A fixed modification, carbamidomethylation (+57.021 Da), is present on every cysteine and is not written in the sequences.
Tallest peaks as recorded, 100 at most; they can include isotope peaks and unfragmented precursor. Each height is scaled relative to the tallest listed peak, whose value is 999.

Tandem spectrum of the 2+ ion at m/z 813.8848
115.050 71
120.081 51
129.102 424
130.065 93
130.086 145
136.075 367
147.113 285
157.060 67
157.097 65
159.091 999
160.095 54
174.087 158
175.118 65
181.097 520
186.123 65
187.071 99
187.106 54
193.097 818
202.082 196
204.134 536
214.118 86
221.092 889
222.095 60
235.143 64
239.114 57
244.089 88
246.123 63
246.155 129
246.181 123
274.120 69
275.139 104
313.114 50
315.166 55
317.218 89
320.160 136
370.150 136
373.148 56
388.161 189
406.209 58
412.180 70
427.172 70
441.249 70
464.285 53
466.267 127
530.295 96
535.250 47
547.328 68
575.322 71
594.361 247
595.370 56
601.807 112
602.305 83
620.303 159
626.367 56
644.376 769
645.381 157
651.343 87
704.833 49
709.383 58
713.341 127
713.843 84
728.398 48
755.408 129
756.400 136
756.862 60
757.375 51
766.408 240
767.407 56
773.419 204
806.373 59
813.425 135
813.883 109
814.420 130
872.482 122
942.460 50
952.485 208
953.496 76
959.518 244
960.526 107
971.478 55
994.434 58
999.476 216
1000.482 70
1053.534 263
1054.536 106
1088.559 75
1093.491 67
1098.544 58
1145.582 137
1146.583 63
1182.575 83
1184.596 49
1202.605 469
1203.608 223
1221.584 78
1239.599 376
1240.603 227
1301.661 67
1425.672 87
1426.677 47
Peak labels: 147.113: y1; 246.181: y2; 466.267: y4; 594.361: y5; 709.383: y6; 766.408: y7; 952.485: y8; 1053.534: y9; 1182.575: y10; 1239.599: y11; 620.303: y11^2+; 1425.672: y12; 713.341: y12^2+; 756.862: y13^2+; 202.082: b2; 388.161: b3; 129.102: y1-H2O; 130.086: y1-NH3; 1221.584: y11-H2O; 704.833: y12-NH3^2+; 370.150: b3-H2O; 427.172: b4-H2O; 174.087: a2; 813.883: prec^2+; 320.160: int(GYV); 373.148: int(WGE); 136.075: imm(Y); 159.091: imm(W); 160.095: imm(W) M+1; 595.370: y5 M+1; 713.843: y12^2+ M+1; 767.407: y7 M+1; 953.496: y8 M+1; 1054.536: y9 M+1; 1240.603: y11 M+1; 1426.677: y12 M+1
Assignment: NSWGETWGDKGYVK (very strong)
Modifications: none
Calculated monoisotopic mass: 1625.7474 Da
Error: +4.7 ppm
Bonds covered: 12 of 13
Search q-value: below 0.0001
Species: Phaeodactylum tricornutum
Observed mass: 1625.755 Da
Order not shown by the fragments: G11-Y12

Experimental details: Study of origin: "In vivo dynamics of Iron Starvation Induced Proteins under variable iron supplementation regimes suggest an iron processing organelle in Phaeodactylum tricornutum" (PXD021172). Material from Phaeodactylum tricornutum was analysed. Recorded for this sample: material: cells. Digestion enzyme: trypsin. These spectra were measured on Q Exactive Plus.